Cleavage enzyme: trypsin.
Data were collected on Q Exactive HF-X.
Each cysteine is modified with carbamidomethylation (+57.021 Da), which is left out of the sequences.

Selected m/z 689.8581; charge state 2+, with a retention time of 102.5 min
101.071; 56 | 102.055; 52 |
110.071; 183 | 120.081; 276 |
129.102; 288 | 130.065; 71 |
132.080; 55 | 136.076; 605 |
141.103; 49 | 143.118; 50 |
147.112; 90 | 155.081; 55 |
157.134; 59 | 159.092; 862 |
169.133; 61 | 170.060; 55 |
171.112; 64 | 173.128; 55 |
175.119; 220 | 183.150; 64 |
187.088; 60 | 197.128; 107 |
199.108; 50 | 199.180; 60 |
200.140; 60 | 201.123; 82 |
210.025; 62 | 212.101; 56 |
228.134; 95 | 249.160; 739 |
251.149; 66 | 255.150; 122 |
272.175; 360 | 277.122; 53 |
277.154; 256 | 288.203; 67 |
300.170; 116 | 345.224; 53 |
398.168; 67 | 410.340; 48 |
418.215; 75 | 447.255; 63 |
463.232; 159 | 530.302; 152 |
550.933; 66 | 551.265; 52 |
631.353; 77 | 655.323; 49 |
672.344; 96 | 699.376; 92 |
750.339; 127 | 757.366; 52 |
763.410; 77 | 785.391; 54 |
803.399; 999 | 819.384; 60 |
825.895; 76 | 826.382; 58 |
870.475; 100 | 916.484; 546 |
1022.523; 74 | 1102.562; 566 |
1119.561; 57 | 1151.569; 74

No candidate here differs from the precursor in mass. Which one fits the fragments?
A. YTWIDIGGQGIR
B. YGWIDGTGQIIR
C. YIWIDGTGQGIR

C.

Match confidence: 0.99
Fragment matches:
- 803.399: y8
- 159.092: immonium W
- 249.160: a2
- 136.076: immonium Y
- 1102.562: y10
- 916.484: y9
- 272.175: int IW-CO
- 277.154: b2
- 175.119: y1
- 463.232: b3
- 530.302: y5
- 300.170: int IW
- 631.353: y6
- 288.203: y2
- 171.112: int GI
- 101.071: immonium Q
- 785.391: y8-H2O
- 345.224: y3
- 143.118: int GI-CO